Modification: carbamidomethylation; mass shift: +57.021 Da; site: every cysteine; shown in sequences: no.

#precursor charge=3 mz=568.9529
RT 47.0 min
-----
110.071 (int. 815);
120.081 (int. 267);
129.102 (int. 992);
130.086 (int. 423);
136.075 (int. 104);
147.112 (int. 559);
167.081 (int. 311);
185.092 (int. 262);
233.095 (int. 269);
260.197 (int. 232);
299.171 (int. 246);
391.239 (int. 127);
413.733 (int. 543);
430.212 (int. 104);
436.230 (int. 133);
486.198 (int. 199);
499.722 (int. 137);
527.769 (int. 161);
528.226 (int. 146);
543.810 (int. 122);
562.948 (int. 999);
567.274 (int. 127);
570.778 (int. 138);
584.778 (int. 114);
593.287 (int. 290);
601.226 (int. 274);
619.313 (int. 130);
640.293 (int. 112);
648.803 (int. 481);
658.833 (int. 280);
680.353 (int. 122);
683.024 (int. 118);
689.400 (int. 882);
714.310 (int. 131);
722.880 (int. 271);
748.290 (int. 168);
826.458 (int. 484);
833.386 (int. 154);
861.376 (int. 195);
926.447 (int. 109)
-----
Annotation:
m/z 147.112: y1
m/z 260.197: y2
m/z 391.239: y3
m/z 689.400: y6
m/z 826.458: y7
m/z 413.733: y7++
m/z 543.810: y9++
m/z 658.833: y11++
m/z 722.880: y12++
m/z 129.102: y1-H2O
m/z 130.086: y1-NH3
m/z 486.198: b4-H2O
m/z 601.226: b5-H2O
m/z 748.290: b6-H2O
m/z 861.376: b7-H2O
m/z 499.722: b8-H2O++
m/z 528.226: b9-H2O++
m/z 584.778: b10-H2O++
m/z 648.803: b11-H2O++
m/z 233.095: a2
m/z 562.948: precursor-H2O+++
m/z 299.171: int(GLQ)
m/z 430.212: int(GLQM)
m/z 436.230: int(HGLQ)
m/z 110.071: H immonium
m/z 120.081: F immonium
Best candidate: EMKDDFLHGLQMLK
How sure: almost certain, 99%
Modified residues: none; Elemental formula: C75H121N19O22S2; Error: -0.4 ppm; Matched intensity: 81%; Cleavages seen: 8 of 13; Source protein: Protein O-mannose kinase (POMK, Q9H5K3); Protein positions: 114-127; Protein's organism: Homo sapiens; Residues whose order the peaks leave open: E1-M2, F6-L7, G9-Q11

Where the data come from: Taxonomy: Homo sapiens. Fragmentation was done with HCD.